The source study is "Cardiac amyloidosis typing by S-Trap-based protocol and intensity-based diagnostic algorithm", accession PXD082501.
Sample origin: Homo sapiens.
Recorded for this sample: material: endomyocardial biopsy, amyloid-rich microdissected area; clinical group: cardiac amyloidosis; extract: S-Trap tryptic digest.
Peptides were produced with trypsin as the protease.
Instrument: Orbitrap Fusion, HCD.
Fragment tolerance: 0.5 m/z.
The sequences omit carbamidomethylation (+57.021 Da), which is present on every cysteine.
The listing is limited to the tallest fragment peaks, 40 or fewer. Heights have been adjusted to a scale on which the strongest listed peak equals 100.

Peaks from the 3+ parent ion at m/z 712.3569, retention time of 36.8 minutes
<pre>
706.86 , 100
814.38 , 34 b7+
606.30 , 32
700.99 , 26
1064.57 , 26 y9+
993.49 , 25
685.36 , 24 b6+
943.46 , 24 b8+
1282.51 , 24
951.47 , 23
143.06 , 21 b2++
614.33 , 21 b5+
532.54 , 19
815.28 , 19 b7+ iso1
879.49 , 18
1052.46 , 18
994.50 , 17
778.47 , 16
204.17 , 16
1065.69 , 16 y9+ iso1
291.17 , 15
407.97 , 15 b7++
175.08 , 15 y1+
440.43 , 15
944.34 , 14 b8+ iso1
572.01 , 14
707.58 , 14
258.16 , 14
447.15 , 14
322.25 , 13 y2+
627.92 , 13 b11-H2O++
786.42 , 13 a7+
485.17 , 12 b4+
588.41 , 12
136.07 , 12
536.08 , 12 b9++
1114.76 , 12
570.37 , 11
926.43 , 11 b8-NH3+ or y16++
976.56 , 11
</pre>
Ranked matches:
1. RQAEEAEEQSNVNLSKFR (confidence 99%)
PTMs: none | Monoisotopic mass: 2134.0403 Da | Mass error: +4.0 ppm | Matched intensity: 39% | Bond coverage: 9 of 17 | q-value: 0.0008 | Protein match: Myosin-1 (MYH1, P12882) | Protein's organism: Homo sapiens | Observed mass: 2134.049 Da